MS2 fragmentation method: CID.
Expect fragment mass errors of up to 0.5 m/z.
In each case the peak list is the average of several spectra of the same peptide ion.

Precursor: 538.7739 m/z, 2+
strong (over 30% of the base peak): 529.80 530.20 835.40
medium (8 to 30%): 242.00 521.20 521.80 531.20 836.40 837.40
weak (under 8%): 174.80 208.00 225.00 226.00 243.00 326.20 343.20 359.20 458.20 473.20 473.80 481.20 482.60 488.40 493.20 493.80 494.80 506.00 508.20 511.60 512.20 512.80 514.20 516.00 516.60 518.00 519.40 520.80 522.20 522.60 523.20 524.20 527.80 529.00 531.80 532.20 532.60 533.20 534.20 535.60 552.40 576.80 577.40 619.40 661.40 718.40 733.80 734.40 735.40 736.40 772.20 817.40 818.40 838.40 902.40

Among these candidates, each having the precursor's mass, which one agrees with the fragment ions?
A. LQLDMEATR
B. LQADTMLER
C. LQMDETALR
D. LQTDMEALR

Candidate D.

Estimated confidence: confident, 99%
Labelled peaks: 242.00 [b2+], 326.20 [b3-NH3+], 343.20 [b3+], 359.20 [y3+], 458.20 [b4+], 488.40 [y4+], 529.80 [prec-H2O++], 619.40 [y5+], 718.40 [b6+], 734.40 [y6+], 735.40 [y6+ isotope], 817.40 [y7-H2O+], 835.40 [y7+], 836.40 [y7+ isotope], 902.40 [b8+]